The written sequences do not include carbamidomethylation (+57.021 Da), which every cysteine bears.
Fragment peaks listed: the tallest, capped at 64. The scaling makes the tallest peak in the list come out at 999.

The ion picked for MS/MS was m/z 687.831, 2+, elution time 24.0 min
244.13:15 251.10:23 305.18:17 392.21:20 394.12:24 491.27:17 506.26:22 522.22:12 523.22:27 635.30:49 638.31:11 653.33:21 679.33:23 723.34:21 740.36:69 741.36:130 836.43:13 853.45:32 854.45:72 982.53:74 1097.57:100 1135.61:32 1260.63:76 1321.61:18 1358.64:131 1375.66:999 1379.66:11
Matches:
1. DYDKISFNSTGK	0.99
Mods: none | Formula: C60H91N15O22 | Explained intensity: 18% | Bond coverage: 7 of 11 | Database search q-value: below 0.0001 | Organism: Flavobacterium johnsoniae | Precursor neutral mass: 1373.647 Da
Ion assignments: 305.18 y3 +TGK, 392.21 y4 +S, 506.26 y5 +N, 653.33 y6 +F, 740.36 y7 +S, 853.45 y8 +I, 491.27 y9 2+ +K, 394.12 b3 +DYD, 522.22 b4 +K, 635.30 b5 +I, 723.34 y7-NH3, 836.43 y8-NH3, 251.10 a2, 679.33 precursor-NH3 2+

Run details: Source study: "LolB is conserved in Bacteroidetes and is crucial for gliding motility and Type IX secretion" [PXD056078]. The sample analysed here came from Flavobacterium johnsoniae. Digestion was done with trypsin. The experiment used timsTOF Pro as its mass spectrometer.